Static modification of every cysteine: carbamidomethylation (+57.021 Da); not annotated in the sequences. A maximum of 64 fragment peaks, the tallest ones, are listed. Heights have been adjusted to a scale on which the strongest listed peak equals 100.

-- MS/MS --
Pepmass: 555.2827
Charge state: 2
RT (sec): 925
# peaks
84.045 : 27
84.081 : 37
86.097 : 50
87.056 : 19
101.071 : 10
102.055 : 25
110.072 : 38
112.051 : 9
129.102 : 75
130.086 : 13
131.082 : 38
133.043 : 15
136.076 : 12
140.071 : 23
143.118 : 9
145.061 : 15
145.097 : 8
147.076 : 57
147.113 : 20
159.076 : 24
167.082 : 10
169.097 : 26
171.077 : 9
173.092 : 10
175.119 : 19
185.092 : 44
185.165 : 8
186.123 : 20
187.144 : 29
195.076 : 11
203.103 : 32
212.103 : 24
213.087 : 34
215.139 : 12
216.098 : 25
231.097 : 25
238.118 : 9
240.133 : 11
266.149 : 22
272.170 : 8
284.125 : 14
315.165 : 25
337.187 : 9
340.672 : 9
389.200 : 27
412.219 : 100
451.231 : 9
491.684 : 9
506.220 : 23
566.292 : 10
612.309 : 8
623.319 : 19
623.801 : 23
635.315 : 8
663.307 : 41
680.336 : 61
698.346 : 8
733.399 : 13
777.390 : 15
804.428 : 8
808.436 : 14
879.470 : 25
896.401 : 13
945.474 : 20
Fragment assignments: 147.076 [y2], 315.165 [y4], 412.219 [y5], 623.319 [y7], 808.436 [y9], 879.470 [y10], 231.097 [b2], 698.346 [b7], 213.087 [b2-H2O], 284.125 [b3-H2O], 566.292 [b6-H2O], 680.336 [b7-H2O], 340.672 [b7-H2O^2], 777.390 [b8-H2O], 389.200 [b8-H2O^2], 945.474 [b10-H2O], 102.055 [a1], 203.103 [a2], 240.133 [internal PAA], 266.149 [internal PPA], 337.187 [internal PPAA], 84.045 [immonium E-H2O], 84.081 [immonium K-NH3], 87.056 [immonium N]
Candidate: ETAGKPNPPAAG
Confidence in the match: 99%
Mods: none
Calculated monoisotopic mass: 1108.5513 Da
Share of listed intensity explained: 45%
Cleavages seen: 6 of 11
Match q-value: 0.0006
Organism: Giardia intestinalis
Precursor neutral mass: 1108.551 Da
Residues the ladder does not order: E1-T2, G4-K5, P6-N7, P9-A10, A11-G12

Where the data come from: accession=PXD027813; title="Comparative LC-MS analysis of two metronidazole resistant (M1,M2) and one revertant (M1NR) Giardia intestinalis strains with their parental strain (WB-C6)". The sample was sourced from Giardia lamblia ATCC 50803. Proteomic comparison of two UV-mutagenesis-derived, in vitro selected metronidazole-resistant Giardia intestinalis lines (M1, M2) and a spontaneous sensitive revertant (M1NR) with their parental line WB-C6, to find changes underlying metronidazole resistance. Four replicates per line were grown without metronidazole; M1 was also grown with 20 µM metronidazole. Experimental condition: material: trophozoite cells; medium: TYI-S-33; strain: WB-C6; genotype: parental, metronidazole sensitive. The digest was prepared with trypsin. The spectra come from Q Exactive Plus, and fragmentation was by HCD.